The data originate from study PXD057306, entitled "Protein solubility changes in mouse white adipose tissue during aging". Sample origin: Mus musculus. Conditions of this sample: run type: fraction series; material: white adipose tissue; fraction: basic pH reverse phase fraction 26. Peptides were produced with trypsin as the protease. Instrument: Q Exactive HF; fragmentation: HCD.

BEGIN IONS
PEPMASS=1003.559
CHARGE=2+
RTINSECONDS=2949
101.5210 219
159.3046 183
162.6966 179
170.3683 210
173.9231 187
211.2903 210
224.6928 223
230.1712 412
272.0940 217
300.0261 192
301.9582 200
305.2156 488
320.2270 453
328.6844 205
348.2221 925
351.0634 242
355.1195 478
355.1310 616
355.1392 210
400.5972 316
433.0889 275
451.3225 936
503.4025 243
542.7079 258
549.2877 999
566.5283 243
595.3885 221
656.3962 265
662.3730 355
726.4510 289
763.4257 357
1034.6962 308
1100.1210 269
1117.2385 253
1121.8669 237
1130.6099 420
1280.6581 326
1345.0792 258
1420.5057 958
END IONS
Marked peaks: intact tag (305.2156) | y1+ (451.3225) | b2+ (549.2877) | b3+ (662.3730) | y3+ (726.4510) | b4+ (763.4257) | y7+ (1130.6099) | b9+ (1280.6581)
Peptide: [TMTpro]-EDLTLTTSDFQK[TMTpro]
Certainty: high
Elemental formula: C76[13C]14H146N16[15N]4O30
Matched intensity: 30%
Cleavages seen: 6 of 11
Protein match: Peroxisomal ATPase PEX1 (Pex1, Q5BL07)
Observed mass: 2005.103 Da
Stretches of unproven order: E1-D2, T6-D9, F10-Q11